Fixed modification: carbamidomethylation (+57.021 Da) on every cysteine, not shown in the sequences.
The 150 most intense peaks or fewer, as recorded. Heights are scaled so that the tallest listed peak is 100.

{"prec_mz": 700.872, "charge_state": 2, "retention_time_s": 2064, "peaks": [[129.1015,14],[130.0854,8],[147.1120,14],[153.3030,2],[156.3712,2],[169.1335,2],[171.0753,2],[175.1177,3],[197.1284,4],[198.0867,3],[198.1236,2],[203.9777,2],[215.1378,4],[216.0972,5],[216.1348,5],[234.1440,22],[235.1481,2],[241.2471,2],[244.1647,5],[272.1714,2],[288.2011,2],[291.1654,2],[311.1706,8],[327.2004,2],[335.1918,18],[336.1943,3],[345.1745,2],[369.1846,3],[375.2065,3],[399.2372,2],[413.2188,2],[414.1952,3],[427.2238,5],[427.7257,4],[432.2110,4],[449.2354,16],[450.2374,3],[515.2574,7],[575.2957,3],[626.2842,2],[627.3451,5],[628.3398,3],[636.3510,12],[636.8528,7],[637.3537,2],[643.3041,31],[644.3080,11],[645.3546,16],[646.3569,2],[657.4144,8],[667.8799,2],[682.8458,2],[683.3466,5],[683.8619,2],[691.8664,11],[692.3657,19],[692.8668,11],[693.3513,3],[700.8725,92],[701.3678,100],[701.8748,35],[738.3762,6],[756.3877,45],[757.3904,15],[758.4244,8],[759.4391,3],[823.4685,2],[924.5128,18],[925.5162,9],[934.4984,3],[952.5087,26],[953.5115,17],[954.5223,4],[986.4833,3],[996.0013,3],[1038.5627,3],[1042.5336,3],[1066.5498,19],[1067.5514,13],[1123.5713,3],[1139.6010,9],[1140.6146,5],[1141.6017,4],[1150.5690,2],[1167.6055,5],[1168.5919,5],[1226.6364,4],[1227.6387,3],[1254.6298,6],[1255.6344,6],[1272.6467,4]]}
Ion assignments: y1-H2O 129.1015, y1-NH3 130.0854, y1 147.1120, internal PV-CO 169.1335, internal PV 197.1284, internal NT-H2O 198.0867, a2 215.1378, internal NT 216.0972, y2-H2O 216.1348, y2 234.1440, y2+i 235.1481, internal PVN 311.1706, y3 335.1918, y3+i 336.1943, b3 399.2372, b7^2 427.2238, b7^2+i 427.7257, y4-NH3 432.2110, y4 449.2354, y4+i 450.2374, b10-H2O^2 575.2957, y6-H2O 627.3451, y11^2 636.3510, y11^2+i 636.8528, y11^2+2i 637.3537, b5 643.3041, b5+i 644.3080, y6 645.3546, y6+i 646.3569, precursor-H2O^2 691.8664, precursor^2 700.8725, precursor^2+i 701.3678, precursor^2+2i 701.8748, b6-H2O 738.3762, b6 756.3877, b6+i 757.3904, a8 924.5128, a8+i 925.5162, b8-H2O 934.4984, b8 952.5087, b8+i 953.5115, b8+2i 954.5223, a9 1038.5627, b9 1066.5498, b9+i 1067.5514, a10 1139.6010, b10-NH3 1150.5690, b10 1167.6055, a11 1226.6364, a11+i 1227.6387, b11 1254.6298, b11+i 1255.6344
Proposed peptides:
  EIREDLPVNTSK, probability 99%
Modifications: none
Bonds covered: 9 of 11
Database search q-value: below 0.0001
Organism: Homo sapiens
Order not shown by the fragments: I2-R3, E4-D5

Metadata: Source organism: Homo sapiens. Protein cleavage by trypsin. Spectrometer: Orbitrap Fusion Lumos.